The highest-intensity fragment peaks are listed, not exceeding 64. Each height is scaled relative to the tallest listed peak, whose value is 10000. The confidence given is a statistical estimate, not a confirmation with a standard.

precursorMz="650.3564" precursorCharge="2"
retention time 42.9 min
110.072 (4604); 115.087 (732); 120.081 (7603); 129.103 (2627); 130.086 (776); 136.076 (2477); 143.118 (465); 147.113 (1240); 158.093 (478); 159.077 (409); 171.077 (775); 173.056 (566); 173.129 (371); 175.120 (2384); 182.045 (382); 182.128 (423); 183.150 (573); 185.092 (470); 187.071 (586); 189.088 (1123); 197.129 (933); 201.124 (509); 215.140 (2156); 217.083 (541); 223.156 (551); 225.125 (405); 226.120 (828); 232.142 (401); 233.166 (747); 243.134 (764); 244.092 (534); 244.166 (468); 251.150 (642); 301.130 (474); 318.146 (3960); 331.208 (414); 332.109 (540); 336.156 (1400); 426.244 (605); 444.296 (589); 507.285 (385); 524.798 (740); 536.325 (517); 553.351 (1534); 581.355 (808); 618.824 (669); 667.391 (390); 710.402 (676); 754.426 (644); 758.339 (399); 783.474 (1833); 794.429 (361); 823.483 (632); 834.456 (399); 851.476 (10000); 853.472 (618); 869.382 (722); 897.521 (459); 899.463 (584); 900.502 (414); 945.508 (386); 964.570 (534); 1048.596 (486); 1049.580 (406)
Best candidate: TSFIPSNPPALR
Probability: 99%
Lower-ranked matches: none
Elemental formula: C59H94N16O17
Mass error: -0.0 ppm
Intensity explained: 46%
Bond coverage: 7 of 11
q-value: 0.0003
Stretches of unproven order: T1-S2, P8-L11
Peak assignments: 175.120 is y1 | 553.351 is y5 | 667.391 is y6 | 754.426 is y7 | 851.476 is y8 | 426.244 is y8 2+ | 964.570 is y9 | 189.088 is b2 | 336.156 is b3 | 158.093 is y1-NH3 | 536.325 is y5-NH3 | 834.456 is y8-NH3 | 171.077 is b2-H2O | 318.146 is b3-H2O | 185.092 is internal PS | 120.081 is F immonium

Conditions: The proteins were cleaved with trypsin. Fragmented using HCD.